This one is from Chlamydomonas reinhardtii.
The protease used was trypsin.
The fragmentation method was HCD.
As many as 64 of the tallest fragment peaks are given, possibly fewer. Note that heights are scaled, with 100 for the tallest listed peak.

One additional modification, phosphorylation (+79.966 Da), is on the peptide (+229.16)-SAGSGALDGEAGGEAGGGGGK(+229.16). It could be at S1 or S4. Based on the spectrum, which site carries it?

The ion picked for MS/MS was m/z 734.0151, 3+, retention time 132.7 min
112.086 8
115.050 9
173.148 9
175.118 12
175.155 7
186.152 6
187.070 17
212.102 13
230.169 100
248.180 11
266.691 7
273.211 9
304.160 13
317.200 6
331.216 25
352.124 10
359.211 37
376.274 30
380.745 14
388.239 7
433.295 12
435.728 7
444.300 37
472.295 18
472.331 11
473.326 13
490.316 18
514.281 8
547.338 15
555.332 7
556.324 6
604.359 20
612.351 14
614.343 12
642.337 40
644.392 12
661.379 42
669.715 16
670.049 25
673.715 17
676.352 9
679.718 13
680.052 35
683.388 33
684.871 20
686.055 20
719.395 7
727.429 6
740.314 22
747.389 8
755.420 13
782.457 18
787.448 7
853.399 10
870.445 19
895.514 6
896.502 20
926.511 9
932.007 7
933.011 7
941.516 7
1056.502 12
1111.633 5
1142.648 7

b1 at 317.200 and b2 at 388.239 can be matched with the modification on S4, but not with it on S1. Localized to S4: (+229.16)-SAGS(+79.97)GALDGEAGGEAGGGGGK(+229.16).

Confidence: very high, 99%
Matched peaks:
230.169  cleaved tag
317.200  b1
376.274  y1
388.239  b2
433.295  y2
490.316  y3
514.281  b4-H3PO4
547.338  y4
604.359  y5
642.337  b6-H3PO4
661.379  y6
740.314  b6
755.420  b7-H3PO4
853.399  b7
870.445  b8-H3PO4
1056.502  b10-H3PO4